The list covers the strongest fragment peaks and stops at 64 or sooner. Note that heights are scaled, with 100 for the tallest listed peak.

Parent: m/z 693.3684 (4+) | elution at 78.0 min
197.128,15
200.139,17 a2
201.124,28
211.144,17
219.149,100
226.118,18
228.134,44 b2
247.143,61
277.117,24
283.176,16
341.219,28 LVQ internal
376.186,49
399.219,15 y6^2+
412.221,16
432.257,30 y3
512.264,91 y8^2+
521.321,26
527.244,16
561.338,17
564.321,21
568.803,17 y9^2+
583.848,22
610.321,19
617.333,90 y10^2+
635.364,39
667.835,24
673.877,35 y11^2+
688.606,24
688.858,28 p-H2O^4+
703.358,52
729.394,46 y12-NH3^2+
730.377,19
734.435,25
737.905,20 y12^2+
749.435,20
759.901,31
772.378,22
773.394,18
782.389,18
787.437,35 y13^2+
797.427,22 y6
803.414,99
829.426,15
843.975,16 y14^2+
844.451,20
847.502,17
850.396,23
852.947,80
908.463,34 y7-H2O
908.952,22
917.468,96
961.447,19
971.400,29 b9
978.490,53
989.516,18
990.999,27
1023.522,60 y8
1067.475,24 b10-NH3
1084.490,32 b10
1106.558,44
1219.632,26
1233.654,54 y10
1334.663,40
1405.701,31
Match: LNNDENVDGLLVQLPLPEHIDERK
How sure: 90%
Theoretical neutral mass: 2769.4297 Da
Explained intensity: 36%
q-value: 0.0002
From protein: Bifunctional methylenetetrahydrofolate dehydrogenase/cyclohydrolase, mitochondrial (Mthfd2, P18155)
Residues: 120-143
Organism: Mus musculus
Observed mass: 2769.444 Da

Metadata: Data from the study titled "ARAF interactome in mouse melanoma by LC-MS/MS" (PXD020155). The analysed material came from Mus musculus. Recorded for this sample: strain: NRAS-mutated mouse melanoma cells; material: cultured melanoma cells; medium: HAM F-12 with 10% fetal bovine serum; extract: anti-ARAF immunoprecipitation, on-bead tryptic digest. Digestion was done with trypsin. The spectra come from Q Exactive HF-X, and fragmentation was by HCD.